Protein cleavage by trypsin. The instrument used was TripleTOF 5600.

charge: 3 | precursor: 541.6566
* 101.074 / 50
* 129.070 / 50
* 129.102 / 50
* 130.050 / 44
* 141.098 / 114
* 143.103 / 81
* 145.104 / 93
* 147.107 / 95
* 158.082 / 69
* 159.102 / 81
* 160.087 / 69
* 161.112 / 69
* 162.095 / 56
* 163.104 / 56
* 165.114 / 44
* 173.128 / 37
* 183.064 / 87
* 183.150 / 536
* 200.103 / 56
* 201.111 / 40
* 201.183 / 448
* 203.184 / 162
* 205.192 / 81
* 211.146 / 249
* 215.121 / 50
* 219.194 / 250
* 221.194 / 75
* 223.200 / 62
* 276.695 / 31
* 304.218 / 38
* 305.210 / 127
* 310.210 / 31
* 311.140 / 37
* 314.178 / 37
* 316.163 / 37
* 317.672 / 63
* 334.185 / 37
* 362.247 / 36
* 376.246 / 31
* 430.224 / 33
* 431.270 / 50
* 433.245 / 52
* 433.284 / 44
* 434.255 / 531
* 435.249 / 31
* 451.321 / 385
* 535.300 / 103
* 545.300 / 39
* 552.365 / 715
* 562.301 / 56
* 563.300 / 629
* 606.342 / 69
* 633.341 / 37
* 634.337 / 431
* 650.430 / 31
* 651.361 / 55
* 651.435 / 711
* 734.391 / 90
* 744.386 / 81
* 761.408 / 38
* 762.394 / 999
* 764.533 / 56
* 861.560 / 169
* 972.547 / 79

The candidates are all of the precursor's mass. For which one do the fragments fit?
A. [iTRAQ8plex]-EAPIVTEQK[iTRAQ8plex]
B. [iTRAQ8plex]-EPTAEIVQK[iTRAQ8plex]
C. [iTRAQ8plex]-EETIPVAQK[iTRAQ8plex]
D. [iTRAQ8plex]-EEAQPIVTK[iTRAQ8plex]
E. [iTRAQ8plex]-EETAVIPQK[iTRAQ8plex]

D. How many b and y ions does each candidate match? 2 for A, 2 for B, 3 for C, 10 for D and 3 for E.

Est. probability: 99%
Matched peaks: 183.150 internal PI-CO, 200.103 internal AQ, 211.146 internal PI, 434.255 b1, 451.321 y1, 535.300 a2, 552.365 y2, 563.300 b2, 606.342 a3, 634.337 b3, 651.435 y3, 744.386 b4-H2O, 762.394 b4, 764.533 y4, 861.560 y5, 972.547 b6